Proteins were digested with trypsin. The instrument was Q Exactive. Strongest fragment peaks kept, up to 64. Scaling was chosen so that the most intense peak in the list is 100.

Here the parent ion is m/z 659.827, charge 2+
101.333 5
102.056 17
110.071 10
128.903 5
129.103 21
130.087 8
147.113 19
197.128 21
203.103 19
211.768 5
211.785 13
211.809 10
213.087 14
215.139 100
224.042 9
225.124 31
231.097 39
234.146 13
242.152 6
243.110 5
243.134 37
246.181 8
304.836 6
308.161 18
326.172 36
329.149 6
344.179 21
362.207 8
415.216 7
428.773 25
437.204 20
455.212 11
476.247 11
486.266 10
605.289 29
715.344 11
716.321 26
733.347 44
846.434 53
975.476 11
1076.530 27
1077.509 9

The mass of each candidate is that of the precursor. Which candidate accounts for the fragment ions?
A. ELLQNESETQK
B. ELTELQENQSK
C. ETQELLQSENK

B, sequence ELTELQENQSK.

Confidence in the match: firm, 99%
Fragment annotation:
a1 102.056
y1-H2O 129.103
y1-NH3 130.087
y1 147.113
internal-TE-CO 203.103
internal-TE-H2O 213.087
a2 215.139
b2-H2O 225.124
internal-TE 231.097
y2 234.146
internal-LQ 242.152
internal-NQ 243.110
b2 243.134
b3-H2O 326.172
b3 344.179
y3 362.207
b4-H2O 455.212
y4 476.247
y5 605.289
y6-H2O 715.344
y6-NH3 716.321
y6 733.347
y7 846.434
y8 975.476
y9 1076.530